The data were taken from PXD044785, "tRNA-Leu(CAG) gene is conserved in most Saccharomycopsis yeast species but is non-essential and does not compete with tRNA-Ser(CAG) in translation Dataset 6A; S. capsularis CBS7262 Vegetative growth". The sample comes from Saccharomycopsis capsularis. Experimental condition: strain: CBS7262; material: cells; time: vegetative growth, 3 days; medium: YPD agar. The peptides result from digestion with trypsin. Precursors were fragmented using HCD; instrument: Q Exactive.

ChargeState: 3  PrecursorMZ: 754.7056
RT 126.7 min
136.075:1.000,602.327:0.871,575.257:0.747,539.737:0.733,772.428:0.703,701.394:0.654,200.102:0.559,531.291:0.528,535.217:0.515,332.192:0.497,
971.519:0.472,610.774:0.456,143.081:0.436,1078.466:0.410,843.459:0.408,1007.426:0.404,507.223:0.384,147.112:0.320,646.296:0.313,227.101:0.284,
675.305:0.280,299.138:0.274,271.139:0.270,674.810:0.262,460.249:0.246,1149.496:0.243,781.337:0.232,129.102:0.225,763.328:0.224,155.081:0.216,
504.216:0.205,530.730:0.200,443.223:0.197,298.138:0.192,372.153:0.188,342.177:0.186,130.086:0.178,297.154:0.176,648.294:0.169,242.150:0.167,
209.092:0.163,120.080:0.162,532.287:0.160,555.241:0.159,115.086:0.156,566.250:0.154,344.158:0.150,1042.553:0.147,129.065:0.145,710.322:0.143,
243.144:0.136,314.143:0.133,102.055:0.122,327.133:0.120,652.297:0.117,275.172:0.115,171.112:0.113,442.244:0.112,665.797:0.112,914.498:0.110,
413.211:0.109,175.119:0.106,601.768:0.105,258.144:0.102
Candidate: EPYYLDPEAAAAGAAAVAAQGQK
Reliability: 0.99
Runners-up: none close
Molecular formula: C100H152N26O34
Calculated monoisotopic mass: 2261.0964 Da
Precursor error: -0.6 ppm
Intensity explained: 69%
Bond coverage: 17 of 22
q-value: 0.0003
Protein: phosphoglycerate mutase (2,3-diphosphoglycerate-dependent) (DASC09_027150, A0AAV5QM16)
Protein positions: 226-248
Measured neutral mass: 2261.095 Da
Order taken from the database: E1-P2, Y3-D6, P7-E8
Assigned peaks:
147.112  y1
275.172  y2
332.192  y3
460.249  y4
531.291  y5
602.327  y6
701.394  y7
772.428  y8
843.459  y9
914.498  y10
971.519  y11
1042.553  y12
227.101  b2
781.337  b6
1007.426  b8
1078.466  b9
1149.496  b10
129.102  y1-18
130.086  y1-17
258.144  y2-17
443.223  y4-17
209.092  b2-18
372.153  b3-18
535.217  b4-18
648.294  b5-18
763.328  b6-18
102.055  a1
115.086  internal-AA-28
129.065  internal-AG
143.081  internal-AA
171.112  internal-AV
200.102  internal-AQ
242.150  internal-AAV
271.139  internal-AAQ
298.138  internal-PEA
299.138  internal-YY-28
314.143  internal-QGQ
327.133  internal-YY
555.241  internal-YYLD
652.297  internal-PYYLD
136.075  Imm-Y